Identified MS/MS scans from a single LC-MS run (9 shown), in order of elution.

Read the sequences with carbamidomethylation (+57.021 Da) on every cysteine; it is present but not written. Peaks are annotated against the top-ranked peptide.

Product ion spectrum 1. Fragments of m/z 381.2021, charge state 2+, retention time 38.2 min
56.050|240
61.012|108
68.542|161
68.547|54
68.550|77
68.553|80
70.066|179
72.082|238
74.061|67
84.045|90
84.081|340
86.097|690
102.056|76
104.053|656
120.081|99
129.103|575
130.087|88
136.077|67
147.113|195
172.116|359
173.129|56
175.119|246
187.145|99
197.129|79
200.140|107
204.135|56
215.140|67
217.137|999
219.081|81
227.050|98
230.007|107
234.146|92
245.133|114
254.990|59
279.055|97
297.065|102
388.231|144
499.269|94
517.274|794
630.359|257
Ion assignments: 175.119 [y1] | 517.274 [y5] | 630.359 [y6] | 245.133 [b2] | 499.269 [y5-H2O] | 217.137 [a2] | 72.082 [imm. V] | 84.045 [imm. E-H2O] | 86.097 [imm. L/I] | 102.056 [imm. E] | 104.053 [imm. M]
Proposed sequence: MLVGGER (fairly confident)
Modified residues: none

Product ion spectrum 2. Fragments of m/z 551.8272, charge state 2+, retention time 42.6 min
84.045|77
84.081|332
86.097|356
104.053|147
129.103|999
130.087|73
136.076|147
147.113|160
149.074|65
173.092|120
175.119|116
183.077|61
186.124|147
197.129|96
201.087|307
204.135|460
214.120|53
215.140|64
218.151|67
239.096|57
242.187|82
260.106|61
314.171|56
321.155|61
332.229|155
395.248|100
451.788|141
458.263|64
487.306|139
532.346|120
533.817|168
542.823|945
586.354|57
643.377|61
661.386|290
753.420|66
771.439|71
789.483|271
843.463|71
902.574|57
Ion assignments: 147.113 [y1] | 204.135 [y2] | 332.229 [y3] | 532.346 [y5] | 661.386 [y6] | 789.483 [y7] | 395.248 [y7++] | 902.574 [y8] | 451.788 [y8++] | 487.306 [y9++] | 201.087 [b2] | 314.171 [b3] | 129.103 [y1-H2O] | 130.087 [y1-NH3] | 186.124 [y2-H2O] | 643.377 [y6-H2O] | 183.077 [b2-H2O] | 753.420 [b7-H2O] | 173.092 [a2] | 542.823 [precursor-H2O++] | 242.187 [internal-IK] | 458.263 [internal-KETV] | 84.045 [imm. E-H2O] | 84.081 [imm. K-NH3] | 86.097 [imm. L/I]
Proposed sequence: EAIKETVKGK (confident)
Modified residues: none
Protein's organism: Staphylococcus aureus

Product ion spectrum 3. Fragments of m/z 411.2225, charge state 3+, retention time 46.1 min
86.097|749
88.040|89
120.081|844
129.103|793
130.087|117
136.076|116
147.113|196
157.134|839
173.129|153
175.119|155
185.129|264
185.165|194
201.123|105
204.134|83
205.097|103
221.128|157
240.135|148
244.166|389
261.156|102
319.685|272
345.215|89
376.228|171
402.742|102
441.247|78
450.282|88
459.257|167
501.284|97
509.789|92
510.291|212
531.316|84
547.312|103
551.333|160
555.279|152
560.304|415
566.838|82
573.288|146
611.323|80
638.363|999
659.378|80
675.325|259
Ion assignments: 147.113 [y1] | 244.166 [y2] | 345.215 [y3] | 459.257 [y4] | 560.304 [y5] | 659.378 [y6] | 573.288 [b5] | 129.103 [y1-H2O] | 130.087 [y1-NH3] | 441.247 [y4-H2O] | 221.128 [y4-H2O++] | 240.135 [b2-H2O] | 555.279 [b5-H2O] | 86.097 [imm. L/I] | 88.040 [imm. D]
Proposed sequence: EKSIDVTNTPK (confident)
Modified residues: none
Protein's organism: Staphylococcus aureus

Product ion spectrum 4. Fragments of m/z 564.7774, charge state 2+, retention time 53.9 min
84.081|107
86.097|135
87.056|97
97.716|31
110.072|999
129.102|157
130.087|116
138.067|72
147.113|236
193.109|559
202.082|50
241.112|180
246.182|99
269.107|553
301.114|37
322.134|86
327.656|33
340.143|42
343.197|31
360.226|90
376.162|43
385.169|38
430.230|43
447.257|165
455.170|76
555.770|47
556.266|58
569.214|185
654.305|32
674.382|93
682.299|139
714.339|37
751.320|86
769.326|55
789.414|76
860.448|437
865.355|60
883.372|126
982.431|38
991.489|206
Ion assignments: 147.113 [y1] | 246.182 [y2] | 360.226 [y3] | 447.257 [y4] | 674.382 [y6] | 789.414 [y7] | 860.448 [y8] | 991.489 [y9] | 269.107 [b2] | 340.143 [b3] | 455.170 [b4] | 569.214 [b5] | 682.299 [b6] | 769.326 [b7] | 385.169 [b7++] | 883.372 [b8] | 129.102 [y1-H2O] | 130.087 [y1-NH3] | 343.197 [y3-NH3] | 430.230 [y4-NH3] | 322.134 [b3-H2O] | 751.320 [b7-H2O] | 376.162 [b7-H2O++] | 865.355 [b8-H2O] | 241.112 [a2] | 654.305 [a6] | 555.770 [precursor-H2O++] | 556.266 [precursor-NH3++] | 202.082 [internal-SN] | 301.114 [internal-ADN] | 84.081 [imm. K-NH3] | 86.097 [imm. L/I] | 87.056 [imm. N] | 110.072 [imm. H]
Proposed sequence: HMADNISNVK (confident)
Modified residues: none
Protein's organism: Staphylococcus aureus

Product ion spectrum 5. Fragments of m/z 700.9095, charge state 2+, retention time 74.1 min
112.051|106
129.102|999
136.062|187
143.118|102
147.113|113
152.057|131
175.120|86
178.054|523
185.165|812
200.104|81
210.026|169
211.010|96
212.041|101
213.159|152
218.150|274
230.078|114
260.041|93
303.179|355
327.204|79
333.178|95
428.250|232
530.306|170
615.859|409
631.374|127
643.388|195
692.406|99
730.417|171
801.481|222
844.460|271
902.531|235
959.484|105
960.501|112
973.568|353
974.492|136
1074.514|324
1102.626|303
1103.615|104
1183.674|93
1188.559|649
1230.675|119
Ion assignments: 147.113 [y1] | 218.150 [y2] | 333.178 [y3] | 631.374 [y6] | 801.481 [y8] | 902.531 [y9] | 973.568 [y10] | 1102.626 [y11] | 615.859 [y12++] | 428.250 [b4] | 1183.674 [b12] | 129.102 [y1-H2O] | 143.118 [a2] | 692.406 [precursor-NH3++]
Proposed sequence: AVKEATGLGLKDAK (confident)
Modified residues: none
Protein's organism: Staphylococcus aureus
Probable second peptide in the scan: IVNDDNSLNIGAR (2+, m/z 700.86): 175.120 [y1] | 213.159 [b2] | 303.179 [y3] | 327.204 [b3] | 530.306 [y5] | 643.388 [y6] | 730.417 [y7] | 844.460 [y8] | 1074.514 [y10] | 1188.559 [y11]

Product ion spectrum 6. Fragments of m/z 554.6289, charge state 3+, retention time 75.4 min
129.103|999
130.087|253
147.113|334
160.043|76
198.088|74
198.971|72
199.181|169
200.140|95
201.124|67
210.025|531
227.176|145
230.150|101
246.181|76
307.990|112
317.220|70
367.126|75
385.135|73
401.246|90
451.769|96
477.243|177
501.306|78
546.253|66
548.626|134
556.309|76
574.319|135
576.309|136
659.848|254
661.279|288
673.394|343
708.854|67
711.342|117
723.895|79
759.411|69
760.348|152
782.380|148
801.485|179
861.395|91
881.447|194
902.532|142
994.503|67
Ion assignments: 147.113 [y1] | 246.181 [y2] | 317.220 [y3] | 574.319 [y5] | 673.394 [y6] | 801.485 [y7] | 401.246 [y7++] | 902.532 [y8] | 451.769 [y8++] | 501.306 [y9++] | 659.848 [y12++] | 723.895 [y13++] | 759.411 [y14++] | 546.253 [b6] | 661.279 [b7] | 760.348 [b8] | 861.395 [b9] | 708.854 [b14++] | 129.103 [y1-H2O] | 130.087 [y1-NH3] | 556.309 [y5-H2O] | 198.088 [b3-H2O] | 548.626 [precursor-H2O+++] | 200.140 [internal-AK] | 201.124 [internal-VT] | 230.150 [internal-TK]
Proposed sequence: GSAKSDDVTKVQEAVK (confident)
Modified residues: none
Protein's organism: Staphylococcus aureus

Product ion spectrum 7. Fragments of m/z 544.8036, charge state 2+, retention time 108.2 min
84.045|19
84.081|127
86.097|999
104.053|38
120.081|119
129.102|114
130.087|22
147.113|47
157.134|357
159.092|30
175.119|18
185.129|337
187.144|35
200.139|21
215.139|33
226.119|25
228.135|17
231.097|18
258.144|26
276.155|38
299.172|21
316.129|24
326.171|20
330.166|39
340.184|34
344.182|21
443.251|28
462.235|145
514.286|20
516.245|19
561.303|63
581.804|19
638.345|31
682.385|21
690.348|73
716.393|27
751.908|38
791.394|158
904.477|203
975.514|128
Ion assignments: 147.113 [y1] | 276.155 [y2] | 462.235 [y3] | 561.303 [y4] | 690.348 [y5] | 791.394 [y6] | 904.477 [y7] | 975.514 [y8] | 185.129 [b2] | 129.102 [y1-H2O] | 130.087 [y1-NH3] | 258.144 [y2-H2O] | 157.134 [a2] | 187.144 [internal-LT-CO] | 215.139 [internal-LT] | 231.097 [internal-TE] | 316.129 [internal-WE] | 326.171 [internal-LTE-H2O] | 330.166 [internal-TEV] | 344.182 [internal-LTE] | 443.251 [internal-LTEV] | 516.245 [internal-TEVW] | 84.045 [imm. E-H2O] | 84.081 [imm. K-NH3] | 86.097 [imm. L/I] | 159.092 [imm. W]
Proposed sequence: IALTEVWEK (confident)
Modified residues: none
Protein's organism: Staphylococcus aureus

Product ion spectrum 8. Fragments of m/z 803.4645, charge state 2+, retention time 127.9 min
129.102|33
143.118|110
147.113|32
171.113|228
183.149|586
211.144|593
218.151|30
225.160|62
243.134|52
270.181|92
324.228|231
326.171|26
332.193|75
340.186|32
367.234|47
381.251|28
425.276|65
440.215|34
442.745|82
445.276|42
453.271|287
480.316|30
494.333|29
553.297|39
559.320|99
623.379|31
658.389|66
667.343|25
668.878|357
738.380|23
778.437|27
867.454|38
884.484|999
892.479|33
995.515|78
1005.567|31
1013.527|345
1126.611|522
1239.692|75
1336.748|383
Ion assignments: 147.113 [y1] | 218.151 [y2] | 332.193 [y3] | 445.276 [y4] | 559.320 [y5] | 658.389 [y6] | 884.484 [y8] | 442.745 [y8++] | 1013.527 [y9] | 1126.611 [y10] | 1239.692 [y11] | 1336.748 [y12] | 668.878 [y12++] | 171.113 [b2] | 270.181 [b3] | 367.234 [b4] | 480.316 [b5] | 129.102 [y1-H2O] | 867.454 [y8-NH3] | 995.515 [y9-H2O] | 143.118 [a2] | 183.149 [internal-PI-CO] | 211.144 [internal-PI] | 243.134 [internal-IE] | 324.228 [internal-PII] | 326.171 [internal-PEV] | 340.186 [internal-IEP] | 440.215 [internal-PEVN] | 453.271 [internal-PIIE] | 553.297 [internal-PEVNI] | 667.343 [internal-PEVNIN]
Proposed sequence: GLVPIIEPEVNINAK (confident)
Modified residues: none
Protein's organism: Staphylococcus aureus

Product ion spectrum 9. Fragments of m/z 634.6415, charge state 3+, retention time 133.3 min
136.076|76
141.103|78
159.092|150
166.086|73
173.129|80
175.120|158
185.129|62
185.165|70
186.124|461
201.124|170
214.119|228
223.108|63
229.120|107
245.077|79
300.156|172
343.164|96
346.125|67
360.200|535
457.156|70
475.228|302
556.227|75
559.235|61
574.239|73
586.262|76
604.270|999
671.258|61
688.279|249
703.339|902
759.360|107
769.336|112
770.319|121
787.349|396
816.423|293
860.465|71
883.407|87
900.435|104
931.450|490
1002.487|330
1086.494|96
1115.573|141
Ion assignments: 175.120 [y1] | 360.200 [y3] | 475.228 [y4] | 604.270 [y5] | 703.339 [y6] | 816.423 [y7] | 931.450 [y8] | 1002.487 [y9] | 1115.573 [y10] | 214.119 [b2] | 343.164 [b3] | 559.235 [b5] | 688.279 [b6] | 787.349 [b7] | 900.435 [b8] | 1086.494 [b10] | 586.262 [y5-H2O] | 671.258 [b6-NH3] | 769.336 [b7-H2O] | 770.319 [b7-NH3] | 883.407 [b8-NH3] | 186.124 [a2] | 185.129 [internal-LA] | 201.124 [internal-VE-CO] | 229.120 [internal-VE] | 245.077 [internal-DE] | 300.156 [internal-LAD] | 346.125 [internal-ETD]
Proposed sequence: NVETDEVLADLVEDGQR (confident)
Modified residues: none
Protein's organism: Staphylococcus aureus

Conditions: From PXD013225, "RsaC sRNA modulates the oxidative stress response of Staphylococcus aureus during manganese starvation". The biological material was derived from Staphylococcus aureus. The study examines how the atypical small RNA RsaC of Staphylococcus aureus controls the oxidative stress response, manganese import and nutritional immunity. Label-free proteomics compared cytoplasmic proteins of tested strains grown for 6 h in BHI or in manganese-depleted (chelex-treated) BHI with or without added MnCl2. Recorded for this sample: material: cytoplasmic proteins; method: label-free nanoLC-MS/MS. Peptides were produced with trypsin as the protease.